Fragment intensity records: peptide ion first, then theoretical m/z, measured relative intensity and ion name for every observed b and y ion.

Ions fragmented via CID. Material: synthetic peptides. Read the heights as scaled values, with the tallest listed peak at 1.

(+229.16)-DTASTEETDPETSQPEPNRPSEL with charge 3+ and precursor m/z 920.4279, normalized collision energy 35
m/z: 345.197 | I: 0.02 [b1]
m/z: 406.717 | I: 0.02 [y7^2]
m/z: 445.229 | I: 0.10 [y4]
m/z: 446.245 | I: 0.03 [b2]
m/z: 517.282 | I: 0.04 [b3]
m/z: 519.764 | I: 0.22 [y9^2]
m/z: 583.794 | I: 0.03 [y10^2]
m/z: 601.330 | I: 0.07 [y5]
m/z: 604.314 | I: 0.04 [b4]
m/z: 627.310 | I: 0.03 [y11^2]
m/z: 677.833 | I: 0.10 [y12^2]
m/z: 705.362 | I: 0.06 [b5]
m/z: 715.373 | I: 0.01 [y6]
m/z: 742.355 | I: 0.01 [y13^2]
m/z: 790.881 | I: 0.48 [y14^2]
m/z: 812.426 | I: 0.77 [y7]
m/z: 834.404 | I: 0.15 [b6]
m/z: 848.395 | I: 0.10 [y15^2]
m/z: 898.919 | I: 0.06 [y16^2]
m/z: 941.469 | I: 0.03 [y8]
m/z: 963.447 | I: 0.12 [b7]
m/z: 1038.521 | I: 1.00 [y9]
m/z: 1064.495 | I: 0.17 [b8]
m/z: 1158.027 | I: 0.81 [b19^2]
m/z: 1166.580 | I: 0.08 [y10]
m/z: 1179.521 | I: 0.98 [b9]
m/z: 1206.554 | I: 0.01 [b20^2]
m/z: 1208.043 | I: 0.01 [y22^2]
m/z: 1250.070 | I: 0.05 [b21^2]
m/z: 1253.612 | I: 0.06 [y11]
m/z: 1314.591 | I: 0.02 [b22^2]
m/z: 1354.660 | I: 0.02 [y12]
m/z: 1405.617 | I: 0.12 [b11]
m/z: 1506.665 | I: 0.03 [b12]
m/z: 1580.755 | I: 0.04 [y14]
m/z: 1593.697 | I: 0.04 [b13]
m/z: 1721.755 | I: 0.12 [b14]

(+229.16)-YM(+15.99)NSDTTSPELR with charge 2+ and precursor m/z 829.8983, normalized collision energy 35
m/z: 288.203 | I: 0.22 [y2]
m/z: 393.234 | I: 0.09 [b1]
m/z: 402.217 | I: 0.07 [y7^2]
m/z: 417.246 | I: 0.01 [y3]
m/z: 459.730 | I: 0.01 [y8^2]
m/z: 503.246 | I: 0.02 [y9^2]
m/z: 514.298 | I: 0.10 [y4]
m/z: 540.269 | I: 0.02 [b2]
m/z: 560.267 | I: 0.02 [y10^2]
m/z: 601.330 | I: 0.11 [y5]
m/z: 633.785 | I: 0.03 [y11^2]
m/z: 654.312 | I: 0.07 [b3]
m/z: 702.378 | I: 0.08 [y6]
m/z: 741.344 | I: 0.08 [b4]
m/z: 803.426 | I: 1.00 [y7]
m/z: 856.371 | I: 0.43 [b5]
m/z: 918.453 | I: 0.04 [y8]
m/z: 957.419 | I: 0.06 [b6]
m/z: 1005.485 | I: 0.05 [y9]
m/z: 1058.466 | I: 0.06 [b7]
m/z: 1119.528 | I: 0.06 [y10]
m/z: 1145.498 | I: 0.13 [b8]
m/z: 1242.551 | I: 0.01 [b9]
m/z: 1266.563 | I: 0.07 [y11]
m/z: 1371.594 | I: 0.20 [b10]
m/z: 1484.678 | I: 0.07 [b11]

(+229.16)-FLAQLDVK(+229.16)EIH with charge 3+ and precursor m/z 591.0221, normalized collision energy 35
m/z: 269.161 | I: 0.04 [y2]
m/z: 377.239 | I: 0.01 [b1]
m/z: 378.234 | I: 0.01 [y4^2]
m/z: 398.203 | I: 0.02 [y3]
m/z: 427.768 | I: 0.09 [y5^2]
m/z: 485.282 | I: 0.01 [y6^2]
m/z: 490.323 | I: 0.05 [b2]
m/z: 561.360 | I: 0.05 [b3]
m/z: 687.431 | I: 0.14 [b8^2]
m/z: 689.418 | I: 0.10 [b4]
m/z: 751.953 | I: 0.73 [b9^2]
m/z: 755.461 | I: 0.03 [y4]
m/z: 802.502 | I: 0.02 [b5]
m/z: 808.495 | I: 1.00 [b10^2]
m/z: 917.529 | I: 0.10 [b6]
m/z: 969.557 | I: 0.01 [y6]

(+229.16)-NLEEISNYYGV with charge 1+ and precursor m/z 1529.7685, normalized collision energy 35
m/z: 457.297 | I: 0.02 [b2]
m/z: 586.340 | I: 0.17 [b3]
m/z: 715.382 | I: 0.39 [b4]
m/z: 828.466 | I: 0.41 [b5]
m/z: 915.498 | I: 0.19 [b6]
m/z: 1029.541 | I: 0.45 [b7]
m/z: 1192.605 | I: 1.00 [b8]
m/z: 1355.668 | I: 0.84 [b9]
m/z: 1412.690 | I: 0.30 [b10]

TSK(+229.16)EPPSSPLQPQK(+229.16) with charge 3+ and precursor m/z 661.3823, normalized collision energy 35
m/z: 301.197 | I: 0.11 [y3^2]
m/z: 365.226 | I: 0.02 [y4^2]
m/z: 376.276 | I: 0.08 [y1]
m/z: 386.724 | I: 0.01 [b5^2]
m/z: 435.250 | I: 0.01 [b6^2]
m/z: 470.295 | I: 0.17 [y6^2]
m/z: 478.766 | I: 0.02 [b7^2]
m/z: 504.334 | I: 0.06 [y2]
m/z: 513.811 | I: 0.02 [y7^2]
m/z: 522.282 | I: 0.17 [b8^2]
m/z: 546.345 | I: 0.04 [b3]
m/z: 557.327 | I: 0.05 [y8^2]
m/z: 570.809 | I: 0.03 [b9^2]
m/z: 601.387 | I: 1.00 [y3]
m/z: 605.853 | I: 0.01 [y9^2]
m/z: 627.351 | I: 0.17 [b10^2]
m/z: 654.380 | I: 0.20 [y10^2]
m/z: 675.387 | I: 0.12 [b4]
m/z: 691.380 | I: 0.84 [b11^2]
m/z: 729.446 | I: 0.07 [y4]
m/z: 739.906 | I: 0.02 [b12^2]
m/z: 803.936 | I: 0.03 [b13^2]
m/z: 842.530 | I: 0.02 [y5]
m/z: 869.493 | I: 0.01 [b6]
m/z: 939.582 | I: 0.08 [y6]
m/z: 941.046 | I: 0.02 [y13^2]
m/z: 956.525 | I: 0.04 [b7]
m/z: 1026.615 | I: 0.01 [y7]
m/z: 1043.557 | I: 0.15 [b8]
m/z: 1253.694 | I: 0.03 [b10]
m/z: 1381.752 | I: 0.06 [b11]

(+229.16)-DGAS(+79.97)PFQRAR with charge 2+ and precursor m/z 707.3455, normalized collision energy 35
m/z: 246.156 | I: 0.03 [y2]
m/z: 345.197 | I: 1.00 [b1]
m/z: 387.722 | I: 0.03 [y6^2]
m/z: 402.219 | I: 0.06 [b2]
m/z: 473.256 | I: 0.11 [b3]
m/z: 530.316 | I: 0.03 [y4]
m/z: 535.251 | I: 0.16 [y9^2]
m/z: 584.771 | I: 0.02 [b8^2]
m/z: 620.290 | I: 0.04 [b9^2]
m/z: 640.254 | I: 0.18 [b4]
m/z: 677.384 | I: 0.30 [y5]
m/z: 774.437 | I: 0.62 [y6]
m/z: 884.375 | I: 0.03 [b6]
m/z: 941.435 | I: 0.05 [y7]
m/z: 1012.434 | I: 0.05 [b7]
m/z: 1069.494 | I: 0.82 [y9]
m/z: 1168.535 | I: 0.05 [b8]
m/z: 1239.572 | I: 0.06 [b9]

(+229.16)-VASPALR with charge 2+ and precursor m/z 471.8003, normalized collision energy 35
m/z: 175.119 | I: 0.42 [y1]
m/z: 228.650 | I: 0.05 [y4^2]
m/z: 272.166 | I: 0.02 [y5^2]
m/z: 288.203 | I: 0.04 [y2]
m/z: 329.239 | I: 0.33 [b1]
m/z: 359.240 | I: 0.13 [y3]
m/z: 400.276 | I: 0.23 [b2]
m/z: 456.293 | I: 0.56 [y4]
m/z: 487.308 | I: 0.35 [b3]
m/z: 543.325 | I: 0.16 [y5]
m/z: 584.361 | I: 0.06 [b4]
m/z: 614.362 | I: 0.71 [y6]
m/z: 655.398 | I: 1.00 [b5]
m/z: 768.482 | I: 0.78 [b6]

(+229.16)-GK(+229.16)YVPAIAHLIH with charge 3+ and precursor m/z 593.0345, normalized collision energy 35
m/z: 269.161 | I: 0.11 [y2]
m/z: 322.728 | I: 0.02 [b2^2]
m/z: 382.245 | I: 0.03 [y3]
m/z: 404.260 | I: 0.06 [b3^2]
m/z: 436.261 | I: 0.01 [y8^2]
m/z: 453.794 | I: 0.35 [b4^2]
m/z: 502.321 | I: 0.02 [b5^2]
m/z: 519.304 | I: 0.03 [y4]
m/z: 537.839 | I: 0.16 [b6^2]
m/z: 567.327 | I: 0.01 [y10^2]
m/z: 629.900 | I: 0.85 [b8^2]
m/z: 698.429 | I: 0.85 [b9^2]
m/z: 703.425 | I: 0.02 [y6]
m/z: 754.971 | I: 1.00 [b10^2]
m/z: 774.462 | I: 0.02 [y7]
m/z: 811.513 | I: 0.60 [b11^2]
m/z: 871.515 | I: 0.09 [y8]
m/z: 906.581 | I: 0.05 [b4]
m/z: 1187.755 | I: 0.01 [b7]
m/z: 1258.792 | I: 0.03 [b8]

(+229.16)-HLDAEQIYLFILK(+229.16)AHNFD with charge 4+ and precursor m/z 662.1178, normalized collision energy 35
m/z: 298.174 | I: 0.07 [b3^2]
m/z: 333.692 | I: 0.08 [b4^2]
m/z: 358.536 | I: 0.01 [y7^3]
m/z: 367.229 | I: 0.05 [b1]
m/z: 395.156 | I: 0.01 [y3]
m/z: 398.214 | I: 0.18 [b5^2]
m/z: 462.243 | I: 0.71 [b6^2]
m/z: 480.313 | I: 0.06 [b2]
m/z: 518.785 | I: 0.35 [b7^2]
m/z: 532.215 | I: 0.05 [y4]
m/z: 537.301 | I: 0.13 [y7^2]
m/z: 574.998 | I: 0.04 [y12^3]
m/z: 593.843 | I: 0.12 [y8^2]
m/z: 595.340 | I: 0.12 [b3]
m/z: 600.317 | I: 0.21 [b8^2]
m/z: 603.252 | I: 0.09 [y5]
m/z: 617.684 | I: 0.05 [y13^3]
m/z: 666.377 | I: 0.04 [b4]
m/z: 667.377 | I: 0.10 [y9^2]
m/z: 681.740 | I: 0.02 [b13^3]
m/z: 705.419 | I: 0.01 [b14^3]
m/z: 722.719 | I: 0.01 [y16^3]
m/z: 723.919 | I: 0.35 [y10^2]
m/z: 730.393 | I: 0.03 [b10^2]
m/z: 751.105 | I: 0.04 [b15^3]
m/z: 760.414 | I: 0.02 [y17^3]
m/z: 786.935 | I: 0.04 [b11^2]
m/z: 789.119 | I: 0.01 [b16^3]
m/z: 795.420 | I: 0.11 [b5]
m/z: 805.451 | I: 1.00 [y11^2]
m/z: 843.477 | I: 0.01 [b12^2]
m/z: 861.993 | I: 0.37 [y12^2]
m/z: 923.478 | I: 0.08 [b6]
m/z: 926.022 | I: 0.11 [y13^2]
m/z: 960.510 | I: 0.02 [y6]
m/z: 990.543 | I: 0.03 [y14^2]
m/z: 1026.062 | I: 0.05 [y15^2]
m/z: 1036.562 | I: 0.04 [b7]
m/z: 1073.594 | I: 0.01 [y7]
m/z: 1083.575 | I: 0.01 [y16^2]

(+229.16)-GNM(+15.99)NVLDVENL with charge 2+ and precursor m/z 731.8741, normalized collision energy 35
m/z: 246.145 | I: 0.16 [y2]
m/z: 375.187 | I: 0.24 [y3]
m/z: 401.235 | I: 0.03 [b2]
m/z: 474.256 | I: 0.14 [y4]
m/z: 548.270 | I: 0.07 [b3]
m/z: 589.283 | I: 0.30 [y5]
m/z: 662.313 | I: 0.10 [b4]
m/z: 702.367 | I: 0.56 [y6]
m/z: 761.381 | I: 0.79 [b5]
m/z: 801.435 | I: 0.04 [y7]
m/z: 874.465 | I: 1.00 [b6]
m/z: 915.478 | I: 0.03 [y8]
m/z: 989.492 | I: 0.70 [b7]
m/z: 1062.514 | I: 0.01 [y9]
m/z: 1088.561 | I: 0.91 [b8]
m/z: 1217.603 | I: 0.66 [b9]